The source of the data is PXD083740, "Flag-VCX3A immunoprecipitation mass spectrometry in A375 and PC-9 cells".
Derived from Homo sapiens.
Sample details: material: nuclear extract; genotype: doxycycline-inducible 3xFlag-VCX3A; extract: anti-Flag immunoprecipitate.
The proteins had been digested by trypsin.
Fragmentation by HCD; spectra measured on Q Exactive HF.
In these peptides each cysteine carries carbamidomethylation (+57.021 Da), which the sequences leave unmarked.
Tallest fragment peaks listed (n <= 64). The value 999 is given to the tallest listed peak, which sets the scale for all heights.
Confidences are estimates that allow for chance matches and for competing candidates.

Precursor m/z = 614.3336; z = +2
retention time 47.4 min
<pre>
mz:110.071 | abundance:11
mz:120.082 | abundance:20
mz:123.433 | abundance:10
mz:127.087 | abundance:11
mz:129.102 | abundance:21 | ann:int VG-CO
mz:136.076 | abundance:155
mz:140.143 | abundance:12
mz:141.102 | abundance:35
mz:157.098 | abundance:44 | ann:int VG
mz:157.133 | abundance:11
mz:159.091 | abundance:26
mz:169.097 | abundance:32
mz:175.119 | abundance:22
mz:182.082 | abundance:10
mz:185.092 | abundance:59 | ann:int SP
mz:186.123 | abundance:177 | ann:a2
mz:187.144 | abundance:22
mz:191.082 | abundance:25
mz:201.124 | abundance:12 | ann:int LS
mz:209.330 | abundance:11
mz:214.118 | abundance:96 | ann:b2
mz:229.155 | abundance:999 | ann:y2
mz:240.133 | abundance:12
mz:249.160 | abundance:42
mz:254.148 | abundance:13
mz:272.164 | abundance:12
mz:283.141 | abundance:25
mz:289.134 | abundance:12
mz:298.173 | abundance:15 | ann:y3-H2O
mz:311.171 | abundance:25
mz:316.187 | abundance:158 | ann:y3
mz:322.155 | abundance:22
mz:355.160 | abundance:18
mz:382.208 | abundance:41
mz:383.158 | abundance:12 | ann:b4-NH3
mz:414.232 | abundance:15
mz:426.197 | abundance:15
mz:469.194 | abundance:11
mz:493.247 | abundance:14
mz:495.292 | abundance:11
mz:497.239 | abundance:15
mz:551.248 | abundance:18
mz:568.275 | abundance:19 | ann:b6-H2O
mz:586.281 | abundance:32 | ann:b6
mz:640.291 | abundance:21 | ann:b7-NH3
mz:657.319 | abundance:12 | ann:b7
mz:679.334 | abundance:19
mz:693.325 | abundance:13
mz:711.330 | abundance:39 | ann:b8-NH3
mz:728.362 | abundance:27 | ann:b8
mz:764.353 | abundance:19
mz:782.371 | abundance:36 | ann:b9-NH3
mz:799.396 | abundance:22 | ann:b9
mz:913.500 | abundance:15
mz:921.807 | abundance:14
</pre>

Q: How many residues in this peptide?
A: Its length is 13 residues.

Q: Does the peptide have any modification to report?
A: No, there is none to report.

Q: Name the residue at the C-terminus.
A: Leucine or isoleucine [L/I].

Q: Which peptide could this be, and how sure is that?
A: NVGESVAAALSPL (confidence 0.99)

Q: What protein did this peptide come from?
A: Sequestosome-1 (SQSTM1, Q13501), residues 239 to 251.

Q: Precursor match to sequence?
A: With a calculated m/z of 614.3326, the error comes to +1.6 ppm.

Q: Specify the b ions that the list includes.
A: b2, b6, b7, b8 and b9.

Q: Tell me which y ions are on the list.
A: y2 and y3.